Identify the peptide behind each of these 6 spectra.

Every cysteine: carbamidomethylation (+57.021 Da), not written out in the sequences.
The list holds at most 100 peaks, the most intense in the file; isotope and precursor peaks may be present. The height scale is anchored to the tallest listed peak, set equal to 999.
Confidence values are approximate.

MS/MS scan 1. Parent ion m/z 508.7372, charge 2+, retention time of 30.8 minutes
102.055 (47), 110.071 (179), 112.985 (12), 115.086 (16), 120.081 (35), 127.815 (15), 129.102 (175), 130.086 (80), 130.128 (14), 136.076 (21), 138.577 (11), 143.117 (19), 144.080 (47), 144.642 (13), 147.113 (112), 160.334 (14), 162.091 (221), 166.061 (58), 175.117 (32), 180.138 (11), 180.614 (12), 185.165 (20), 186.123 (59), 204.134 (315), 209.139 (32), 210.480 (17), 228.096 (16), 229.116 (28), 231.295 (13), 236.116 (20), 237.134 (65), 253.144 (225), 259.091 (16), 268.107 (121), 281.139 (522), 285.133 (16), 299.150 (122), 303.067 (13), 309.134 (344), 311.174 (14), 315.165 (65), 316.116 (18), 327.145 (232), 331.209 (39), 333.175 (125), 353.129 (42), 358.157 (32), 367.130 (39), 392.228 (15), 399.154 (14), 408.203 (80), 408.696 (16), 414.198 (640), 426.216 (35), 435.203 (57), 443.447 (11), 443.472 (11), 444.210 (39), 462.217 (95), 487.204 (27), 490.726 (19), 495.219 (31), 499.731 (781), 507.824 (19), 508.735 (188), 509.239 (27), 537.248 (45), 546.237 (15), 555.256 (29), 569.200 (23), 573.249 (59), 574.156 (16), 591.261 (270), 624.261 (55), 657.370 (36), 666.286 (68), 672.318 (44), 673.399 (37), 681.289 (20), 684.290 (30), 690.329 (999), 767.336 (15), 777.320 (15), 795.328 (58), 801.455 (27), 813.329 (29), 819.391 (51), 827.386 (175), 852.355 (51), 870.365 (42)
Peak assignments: 102.055 -> imm(E) | 110.071 -> imm(H) | 120.081 -> imm(F) | 129.102 -> y(1)-H2O | 130.086 -> y(1)-NH3 | 147.113 -> y(1) | 162.091 -> a(1) | 186.123 -> y(2)-H2O | 204.134 -> y(2) | 209.139 -> int(HV-CO) | 229.116 -> int(VE) | 237.134 -> int(HV) | 259.091 -> int(EE) | 299.150 -> a(2) | 309.134 -> b(2)-H2O | 315.165 -> y(3)-H2O | 316.116 -> int(EEG) | 327.145 -> b(2) | 333.175 -> y(3) | 358.157 -> int(VEE) | 408.203 -> b(3)-H2O | 414.198 -> y(7)^2+ | 426.216 -> b(3) | 444.210 -> y(4)-H2O | 462.217 -> y(4) | 487.204 -> int(VEEE) | 495.219 -> int(HVEE) | 499.731 -> parent-H2O^2+ | 508.735 -> parent^2+ | 509.239 -> parent^2+ M+1 | 537.248 -> b(4)-H2O | 555.256 -> b(4) | 573.249 -> y(5)-H2O | 591.261 -> y(5) | 666.286 -> b(5)-H2O | 672.318 -> y(6)-H2O | 684.290 -> b(5) | 690.329 -> y(6) | 795.328 -> b(6)-H2O | 827.386 -> y(7) | 852.355 -> b(7)-H2O | 870.365 -> b(7)
Candidate peptides:
* (ac)-FHVEEEGK 0.99

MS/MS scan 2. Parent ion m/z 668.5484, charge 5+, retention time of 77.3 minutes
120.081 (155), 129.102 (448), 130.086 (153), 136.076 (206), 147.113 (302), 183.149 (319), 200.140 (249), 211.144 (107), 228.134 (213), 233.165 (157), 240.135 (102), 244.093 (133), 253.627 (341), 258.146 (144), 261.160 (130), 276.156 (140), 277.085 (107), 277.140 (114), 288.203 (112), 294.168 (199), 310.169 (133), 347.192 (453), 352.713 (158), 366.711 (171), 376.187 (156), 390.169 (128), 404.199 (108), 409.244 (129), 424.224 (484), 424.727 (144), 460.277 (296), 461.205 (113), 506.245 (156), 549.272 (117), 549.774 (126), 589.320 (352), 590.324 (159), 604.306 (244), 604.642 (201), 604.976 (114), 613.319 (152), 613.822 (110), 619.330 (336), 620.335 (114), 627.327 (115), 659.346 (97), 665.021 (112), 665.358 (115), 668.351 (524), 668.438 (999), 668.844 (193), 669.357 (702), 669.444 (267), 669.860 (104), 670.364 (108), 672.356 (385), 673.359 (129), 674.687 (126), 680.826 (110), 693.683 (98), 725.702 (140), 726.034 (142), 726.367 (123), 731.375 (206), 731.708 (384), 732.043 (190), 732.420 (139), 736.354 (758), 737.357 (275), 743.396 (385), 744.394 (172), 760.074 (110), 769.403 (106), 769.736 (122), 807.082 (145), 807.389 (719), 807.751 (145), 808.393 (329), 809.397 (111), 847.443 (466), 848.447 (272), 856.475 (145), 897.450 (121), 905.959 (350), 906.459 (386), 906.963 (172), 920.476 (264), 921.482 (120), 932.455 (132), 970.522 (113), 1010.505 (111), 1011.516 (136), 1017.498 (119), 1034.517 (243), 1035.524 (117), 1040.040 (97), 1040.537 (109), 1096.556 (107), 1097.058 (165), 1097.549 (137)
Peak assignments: 129.102 -> y(1)-H2O | 130.086 -> y(1)-NH3 | 136.076 -> imm(Y) | 147.113 -> y(1) | 183.149 -> int(PI-CO) | 200.140 -> int(LN-CO) | 211.144 -> int(PI) | 228.134 -> int(LN) | 253.627 -> b(4)^2+ | 258.146 -> y(2)-H2O | 276.156 -> y(2) | 277.085 -> int(M(ox)E) | 277.140 -> b(2)-NH3 | 294.168 -> b(2) | 310.169 -> b(5)^2+ | 347.192 -> y(3) | 366.711 -> b(6)^2+ | 390.169 -> int(M(ox)EI) | 404.199 -> y(7)^2+ | 424.224 -> b(7)^2+ | 424.727 -> b(7)^2+ M+1 | 460.277 -> y(4) | 461.205 -> int(LAM(ox)E) | 506.245 -> b(4) | 549.272 -> b(9)^2+ | 549.774 -> b(9)^2+ M+1 | 589.320 -> y(5) | 590.324 -> y(5) M+1 | 604.306 -> b(15)^3+ | 604.642 -> b(15)^3+ M+1 | 604.976 -> b(15)^3+ M+2 | 613.319 -> b(10)^2+ | 613.822 -> b(10)^2+ M+1 | 619.330 -> b(5) | 620.335 -> b(5) M+1 | 672.356 -> y(6)-CH4SO | 673.359 -> y(6)-CH4SO M+1 | 731.375 -> b(19)^3+ | 731.708 -> b(19)^3+ M+1 | 732.043 -> b(19)^3+ M+2 | 732.420 -> b(6) | 736.354 -> y(6) | 737.357 -> y(6) M+1 | 743.396 -> y(7)-CH4SO | 744.394 -> y(7)-CH4SO M+1 | 807.082 -> b(21)^3+ | 807.389 -> y(7) | 808.393 -> y(7) M+1 | 809.397 -> y(7) M+2 | 847.443 -> b(7) | 848.447 -> b(7) M+1 | 856.475 -> y(8)-CH4SO | 897.450 -> b(15)-NH3^2+ | 905.959 -> b(15)^2+ | 906.459 -> b(15)^2+ M+1 | 906.963 -> b(15)^2+ M+2 | 920.476 -> y(8) | 921.482 -> y(8) M+1 | 970.522 -> y(9)-CH4SO | 1010.505 -> b(8) | 1011.516 -> b(8) M+1 | 1017.498 -> y(9)-NH3 | 1034.517 -> y(9) | 1035.524 -> y(9) M+1 | 1096.556 -> b(19)^2+ | 1097.058 -> b(19)^2+ M+1
Candidate peptides:
* HRPDLIDYSKLNKDDPIGNINLAM(ox)EIAEK 0.99

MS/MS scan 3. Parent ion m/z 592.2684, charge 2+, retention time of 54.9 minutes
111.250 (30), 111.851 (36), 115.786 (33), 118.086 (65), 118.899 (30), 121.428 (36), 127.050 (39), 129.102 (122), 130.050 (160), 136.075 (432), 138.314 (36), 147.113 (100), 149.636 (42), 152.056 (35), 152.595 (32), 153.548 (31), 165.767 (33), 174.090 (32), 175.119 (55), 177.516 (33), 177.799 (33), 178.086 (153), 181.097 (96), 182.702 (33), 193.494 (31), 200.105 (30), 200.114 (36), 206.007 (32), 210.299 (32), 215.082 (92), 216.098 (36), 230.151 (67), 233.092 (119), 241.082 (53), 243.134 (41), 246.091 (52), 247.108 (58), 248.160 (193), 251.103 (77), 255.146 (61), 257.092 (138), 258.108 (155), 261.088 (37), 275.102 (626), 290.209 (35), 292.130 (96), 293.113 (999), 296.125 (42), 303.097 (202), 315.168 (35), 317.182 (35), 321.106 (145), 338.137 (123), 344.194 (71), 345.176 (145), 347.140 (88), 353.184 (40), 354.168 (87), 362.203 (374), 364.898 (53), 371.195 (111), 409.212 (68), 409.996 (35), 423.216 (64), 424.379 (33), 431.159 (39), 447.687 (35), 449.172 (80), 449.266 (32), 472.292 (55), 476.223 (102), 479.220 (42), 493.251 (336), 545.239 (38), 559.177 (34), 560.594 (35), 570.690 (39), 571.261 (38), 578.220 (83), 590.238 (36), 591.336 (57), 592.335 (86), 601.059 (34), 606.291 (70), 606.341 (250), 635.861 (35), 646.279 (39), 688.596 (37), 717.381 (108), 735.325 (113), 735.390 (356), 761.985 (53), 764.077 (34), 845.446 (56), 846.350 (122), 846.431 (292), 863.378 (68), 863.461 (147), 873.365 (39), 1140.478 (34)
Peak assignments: 129.102 -> y(1)-H2O | 130.050 -> a(1) | 136.075 -> imm(Y) | 147.113 -> y(1) | 230.151 -> y(2)-H2O | 248.160 -> y(2) | 293.113 -> a(2) | 303.097 -> b(2)-H2O | 321.106 -> b(2) | 344.194 -> y(3)-H2O | 345.176 -> y(3)-NH3 | 347.140 -> int(MNT) | 353.184 -> int(QEL-H2O) | 362.203 -> y(3) | 371.195 -> int(QEL) | 423.216 -> y(7)-H2O^2+ | 431.159 -> b(3)-H2O | 449.172 -> b(3) | 476.223 -> y(4)-NH3 | 493.251 -> y(4) | 578.220 -> b(4)
Candidate peptides:
* (ac)-DYQELMNTK 0.99

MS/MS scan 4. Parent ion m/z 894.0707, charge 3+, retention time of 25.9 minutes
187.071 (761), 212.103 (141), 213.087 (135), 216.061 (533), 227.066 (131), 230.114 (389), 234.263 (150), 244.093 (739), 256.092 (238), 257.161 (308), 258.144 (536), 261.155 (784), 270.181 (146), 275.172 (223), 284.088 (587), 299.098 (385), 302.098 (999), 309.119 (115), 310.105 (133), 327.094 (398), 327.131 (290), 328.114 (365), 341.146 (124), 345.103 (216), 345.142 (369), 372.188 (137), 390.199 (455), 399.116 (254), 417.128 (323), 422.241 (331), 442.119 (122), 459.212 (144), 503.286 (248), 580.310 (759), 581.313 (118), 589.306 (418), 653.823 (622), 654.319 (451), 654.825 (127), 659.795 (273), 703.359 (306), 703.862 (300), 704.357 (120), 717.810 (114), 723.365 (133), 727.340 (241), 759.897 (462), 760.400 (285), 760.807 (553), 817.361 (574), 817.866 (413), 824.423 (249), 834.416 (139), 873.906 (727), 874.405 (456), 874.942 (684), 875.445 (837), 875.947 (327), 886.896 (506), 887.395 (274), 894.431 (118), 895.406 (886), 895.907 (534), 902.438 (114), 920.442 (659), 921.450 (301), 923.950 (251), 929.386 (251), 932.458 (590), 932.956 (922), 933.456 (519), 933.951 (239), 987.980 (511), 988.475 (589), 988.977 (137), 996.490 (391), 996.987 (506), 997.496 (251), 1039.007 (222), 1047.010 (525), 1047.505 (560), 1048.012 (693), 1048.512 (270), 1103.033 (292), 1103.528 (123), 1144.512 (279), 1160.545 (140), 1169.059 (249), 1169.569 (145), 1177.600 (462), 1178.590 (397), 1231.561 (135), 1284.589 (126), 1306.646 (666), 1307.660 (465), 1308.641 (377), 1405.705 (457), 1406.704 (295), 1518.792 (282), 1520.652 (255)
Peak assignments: 216.061 -> b(2) | 244.093 -> int(AGD) | 257.161 -> y(2)-H2O | 258.144 -> y(2)-NH3 | 275.172 -> y(2) | 284.088 -> int(GED-H2O) | 302.098 -> int(GED) | 327.094 -> b(3)-H2O | 327.131 -> int(DQT-H2O) | 341.146 -> int(PAGD) | 345.103 -> b(3) | 345.142 -> int(DQT) | 422.241 -> y(3) | 442.119 -> b(4)-H2O | 459.212 -> int(DTEL) | 580.310 -> y(5) | 581.313 -> y(5) M+1 | 589.306 -> y(11)^2+ | 653.823 -> y(12)^2+ | 654.319 -> y(12)^2+ M+1 | 654.825 -> y(12)^2+ M+2 | 703.359 -> y(13)^2+ | 703.862 -> y(13)^2+ M+1 | 704.357 -> y(13)^2+ M+2 | 759.897 -> y(14)^2+ | 760.400 -> y(14)^2+ M+1 | 824.423 -> y(15)^2+ | 874.942 -> y(16)^2+ | 875.445 -> y(16)^2+ M+1 | 875.947 -> y(16)^2+ M+2 | 902.438 -> y(9)-H2O | 920.442 -> y(9) | 921.450 -> y(9) M+1 | 923.950 -> y(17)-NH3^2+ | 932.458 -> y(17)^2+ | 932.956 -> y(17)^2+ M+1 | 933.456 -> y(17)^2+ M+2 | 933.951 -> y(17)^2+ M+3 | 987.980 -> y(18)-NH3^2+ | 988.475 -> y(18)-NH3^2+ M+1 | 988.977 -> y(18)-NH3^2+ M+2 | 996.490 -> y(18)^2+ | 996.987 -> y(18)^2+ M+1 | 997.496 -> y(18)^2+ M+2 | 1047.010 -> y(19)^2+ | 1047.505 -> y(19)^2+ M+1 | 1048.012 -> y(19)^2+ M+2 | 1048.512 -> y(19)^2+ M+3 | 1177.600 -> y(11) | 1306.646 -> y(12) | 1307.660 -> y(12) M+1 | 1405.705 -> y(13) | 1406.704 -> y(13) M+1 | 1518.792 -> y(14)
Candidate peptides:
* (carb)-DGEDQTQDTELVETRPAGDGTFQK 0.99

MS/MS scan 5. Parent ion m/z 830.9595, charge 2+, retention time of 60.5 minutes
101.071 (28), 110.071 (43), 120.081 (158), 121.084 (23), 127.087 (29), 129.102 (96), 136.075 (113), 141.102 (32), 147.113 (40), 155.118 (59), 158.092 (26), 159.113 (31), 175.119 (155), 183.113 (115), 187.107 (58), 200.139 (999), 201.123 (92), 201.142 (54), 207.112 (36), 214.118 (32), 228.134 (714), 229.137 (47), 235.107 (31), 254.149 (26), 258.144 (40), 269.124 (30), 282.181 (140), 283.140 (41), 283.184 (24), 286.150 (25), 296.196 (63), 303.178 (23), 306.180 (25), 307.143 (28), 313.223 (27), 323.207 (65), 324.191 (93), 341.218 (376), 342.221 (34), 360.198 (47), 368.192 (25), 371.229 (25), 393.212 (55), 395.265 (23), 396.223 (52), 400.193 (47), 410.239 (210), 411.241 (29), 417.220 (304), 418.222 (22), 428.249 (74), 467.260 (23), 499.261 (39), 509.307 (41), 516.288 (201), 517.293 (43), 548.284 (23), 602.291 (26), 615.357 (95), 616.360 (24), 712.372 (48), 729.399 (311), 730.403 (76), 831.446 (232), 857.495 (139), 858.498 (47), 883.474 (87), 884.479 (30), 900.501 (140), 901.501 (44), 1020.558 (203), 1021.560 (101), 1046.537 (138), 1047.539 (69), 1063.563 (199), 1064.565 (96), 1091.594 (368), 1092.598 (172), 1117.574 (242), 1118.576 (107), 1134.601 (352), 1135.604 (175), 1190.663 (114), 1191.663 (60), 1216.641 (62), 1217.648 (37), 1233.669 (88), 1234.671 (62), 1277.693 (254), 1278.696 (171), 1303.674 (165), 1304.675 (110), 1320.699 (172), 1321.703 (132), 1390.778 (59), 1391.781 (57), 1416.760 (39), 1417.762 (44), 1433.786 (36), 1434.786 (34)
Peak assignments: 101.071 -> imm(Q) | 136.075 -> imm(Y) | 158.092 -> y(1)-NH3 | 159.113 -> int(SV-CO) | 175.119 -> y(1) | 183.113 -> int(LS-H2O) | 187.107 -> int(SV) | 200.139 -> a(2) | 201.123 -> int(LS) | 201.142 -> a(2) M+1 | 207.112 -> int(AY-CO) | 214.118 -> int(NV) | 228.134 -> b(2) | 229.137 -> b(2) M+1 | 235.107 -> int(AY) | 258.144 -> int(SVA) | 286.150 -> y(2)-NH3 | 303.178 -> y(2) | 313.223 -> a(3) | 323.207 -> b(3)-H2O | 324.191 -> b(3)-NH3 | 341.218 -> b(3) | 342.221 -> b(3) M+1 | 360.198 -> y(3) | 371.229 -> int(LSVA) | 400.193 -> y(4)-NH3 | 410.239 -> b(4)-H2O | 411.241 -> b(4)-H2O M+1 | 417.220 -> y(4) | 418.222 -> y(4) M+1 | 428.249 -> b(4) | 499.261 -> y(5)-NH3 | 509.307 -> b(5)-H2O | 516.288 -> y(5) | 517.293 -> y(5) M+1 | 548.284 -> int(YK(carb)NV) | 615.357 -> y(6) | 616.360 -> y(6) M+1 | 712.372 -> y(7)-NH3 | 729.399 -> y(7) | 730.403 -> y(7) M+1 | 883.474 -> y(8)-NH3 | 884.479 -> y(8)-NH3 M+1 | 900.501 -> y(8) | 901.501 -> y(8) M+1 | 1046.537 -> y(9)-NH3 | 1047.539 -> y(9)-NH3 M+1 | 1063.563 -> y(9) | 1064.565 -> y(9) M+1 | 1117.574 -> y(10)-NH3 | 1118.576 -> y(10)-NH3 M+1 | 1134.601 -> y(10) | 1135.604 -> y(10) M+1 | 1216.641 -> y(11)-NH3 | 1217.648 -> y(11)-NH3 M+1 | 1233.669 -> y(11) | 1234.671 -> y(11) M+1 | 1303.674 -> y(12)-NH3 | 1304.675 -> y(12)-NH3 M+1 | 1320.699 -> y(12) | 1321.703 -> y(12) M+1 | 1416.760 -> y(13)-NH3 | 1417.762 -> y(13)-NH3 M+1 | 1433.786 -> y(13) | 1434.786 -> y(13) M+1
Candidate peptides:
* NLLSVAYK(carb)NVVGGQR 0.99

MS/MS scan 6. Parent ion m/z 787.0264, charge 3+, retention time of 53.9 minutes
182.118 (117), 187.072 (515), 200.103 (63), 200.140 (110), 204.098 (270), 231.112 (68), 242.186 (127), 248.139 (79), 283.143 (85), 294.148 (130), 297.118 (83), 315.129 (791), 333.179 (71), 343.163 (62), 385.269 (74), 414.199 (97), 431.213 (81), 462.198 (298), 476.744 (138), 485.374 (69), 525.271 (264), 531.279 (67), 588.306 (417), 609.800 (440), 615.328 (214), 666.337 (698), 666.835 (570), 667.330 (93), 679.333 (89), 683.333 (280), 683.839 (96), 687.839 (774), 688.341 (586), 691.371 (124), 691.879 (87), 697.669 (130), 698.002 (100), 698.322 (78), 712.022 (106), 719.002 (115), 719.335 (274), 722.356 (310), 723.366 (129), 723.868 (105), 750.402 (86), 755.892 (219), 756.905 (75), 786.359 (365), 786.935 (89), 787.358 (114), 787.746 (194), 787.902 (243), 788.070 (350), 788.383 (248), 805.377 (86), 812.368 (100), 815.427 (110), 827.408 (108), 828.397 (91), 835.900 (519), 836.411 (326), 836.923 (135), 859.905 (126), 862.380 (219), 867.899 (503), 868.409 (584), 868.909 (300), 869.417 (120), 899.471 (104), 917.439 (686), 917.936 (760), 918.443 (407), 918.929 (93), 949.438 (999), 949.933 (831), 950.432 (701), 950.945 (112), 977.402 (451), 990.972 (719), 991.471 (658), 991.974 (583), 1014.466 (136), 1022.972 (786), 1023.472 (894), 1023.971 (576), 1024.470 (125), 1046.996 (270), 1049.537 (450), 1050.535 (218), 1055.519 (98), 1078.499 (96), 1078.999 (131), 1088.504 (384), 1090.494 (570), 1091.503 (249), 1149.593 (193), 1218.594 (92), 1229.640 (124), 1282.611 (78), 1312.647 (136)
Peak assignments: 187.072 -> b(2) | 294.148 -> y(2) | 297.118 -> b(3)-H2O | 315.129 -> b(3) | 431.213 -> y(3) | 462.198 -> b(4) | 609.800 -> y(10)^2+ | 722.356 -> y(7)-CH4SO | 835.900 -> b(13)^2+ | 867.899 -> y(14)^2+ | 917.439 -> y(15)-CH4SO^2+ | 917.936 -> y(15)-CH4SO^2+ M+1 | 918.443 -> y(15)-CH4SO^2+ M+2 | 949.438 -> y(15)^2+ | 949.933 -> y(15)^2+ M+1 | 950.432 -> y(15)^2+ M+2 | 990.972 -> y(16)-CH4SO^2+ | 991.471 -> y(16)-CH4SO^2+ M+1 | 991.974 -> y(16)-CH4SO^2+ M+2 | 1014.466 -> y(16)-NH3^2+ | 1022.972 -> y(16)^2+ | 1023.472 -> y(16)^2+ M+1 | 1023.971 -> y(16)^2+ M+2 | 1024.470 -> y(16)^2+ M+3 | 1078.499 -> y(17)-NH3^2+ | 1078.999 -> y(17)-NH3^2+ M+1 | 1218.594 -> y(10)
Candidate peptides:
* DAQFYCELNYRLPSGNHM(ox)K 0.90

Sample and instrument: This one is from Homo sapiens. For digestion, trypsin was used. Fragmentation used: HCD.